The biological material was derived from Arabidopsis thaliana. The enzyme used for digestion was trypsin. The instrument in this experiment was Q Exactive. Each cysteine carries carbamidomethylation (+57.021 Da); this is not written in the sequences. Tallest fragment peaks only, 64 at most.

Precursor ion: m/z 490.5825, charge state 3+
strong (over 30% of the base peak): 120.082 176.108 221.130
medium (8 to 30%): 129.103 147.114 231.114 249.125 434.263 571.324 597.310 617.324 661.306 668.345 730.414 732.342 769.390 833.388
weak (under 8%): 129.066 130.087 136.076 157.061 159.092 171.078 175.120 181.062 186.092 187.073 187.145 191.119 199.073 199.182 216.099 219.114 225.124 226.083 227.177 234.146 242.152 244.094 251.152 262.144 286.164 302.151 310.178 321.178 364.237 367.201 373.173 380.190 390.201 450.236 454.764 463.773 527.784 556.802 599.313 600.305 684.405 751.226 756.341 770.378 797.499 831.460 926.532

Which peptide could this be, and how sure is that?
{"NENGEELLHLSSK": "99%"}

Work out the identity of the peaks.
y1-H2O 129.103
y1-NH3 130.087
y1 147.114
a2 216.099
b2-H2O 226.083
y2 234.146
b2 244.094
y5²⁺ 286.164
y3 321.178
y4 434.263
y8-H2O²⁺ 454.764
y8²⁺ 463.773
y10²⁺ 556.802
y5 571.324
y6 684.405
y7 797.499
y8 926.532

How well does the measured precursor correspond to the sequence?
The calculated m/z comes out at 490.5792, for an error of +6.7 ppm.